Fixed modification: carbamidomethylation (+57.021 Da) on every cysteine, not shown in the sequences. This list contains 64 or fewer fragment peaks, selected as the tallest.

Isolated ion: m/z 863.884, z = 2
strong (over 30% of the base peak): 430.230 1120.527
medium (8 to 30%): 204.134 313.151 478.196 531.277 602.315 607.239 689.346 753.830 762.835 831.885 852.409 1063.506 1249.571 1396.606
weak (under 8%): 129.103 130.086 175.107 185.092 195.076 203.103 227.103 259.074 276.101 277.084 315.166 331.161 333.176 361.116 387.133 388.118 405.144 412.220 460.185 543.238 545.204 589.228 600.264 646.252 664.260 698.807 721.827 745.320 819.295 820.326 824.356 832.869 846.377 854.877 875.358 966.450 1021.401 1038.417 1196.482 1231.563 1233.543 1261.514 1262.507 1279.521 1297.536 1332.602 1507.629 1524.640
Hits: {"TTQM[+15.9949]EGPNYSATPEGK": 0.99}
Elemental formula: C71H111N19O29S | Intensity explained: 92% | Bonds covered: 13 of 15 | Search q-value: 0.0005 | Termini: one end was not made by the enzyme | Order not fixed by the main ion series: G15-K16
Peak annotations: 204.134 = y2 | 333.176 = y3 | 430.230 = y4 | 531.277 = y5 | 602.315 = y6 | 689.346 = y7 | 852.409 = y8 | 966.450 = y9 | 1063.506 = y10 | 1120.527 = y11 | 1249.571 = y12 | 1396.606 = y13 | 698.807 = y13^2 | 762.835 = y14^2 | 203.103 = b2 | 331.161 = b3 | 478.196 = b4 | 607.239 = b5 | 664.260 = b6 | 875.358 = b8 | 1038.417 = b9 | 1196.482 = b11 | 1297.536 = b12 | 129.103 = y1-18 | 130.086 = y1-17 | 315.166 = y3-18 | 412.220 = y4-18 | 1231.563 = y12-18 | 1332.602 = y13-64 | 1507.629 = y14-17 | 753.830 = y14-18^2 | 185.092 = b2-18 | 313.151 = b3-18 | 460.185 = b4-18 | 543.238 = b5-64 | 589.228 = b5-18 | 600.264 = b6-64 | 646.252 = b6-18 | 1021.401 = b9-17 | 1233.543 = b12-64 | 1279.521 = b12-18 | 175.107 = a2 | 831.885 = parent-64^2 | 854.877 = parent-18^2 | 227.103 = int(PE) | 259.074 = int(M[+15.9949]E-18) | 276.101 = int(QM[+15.9949]) | 277.084 = int(M[+15.9949]E) | 387.133 = int(QM[+15.9949]E-18) | 405.144 = int(QM[+15.9949]E)

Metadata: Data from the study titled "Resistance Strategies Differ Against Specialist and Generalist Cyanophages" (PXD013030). Conditions of this sample: organism: Synechococcus; treatment: cyanophage infection. Proteolysis was carried out with trypsin. The instrument in this experiment was Q Exactive; ions were fragmented by HCD.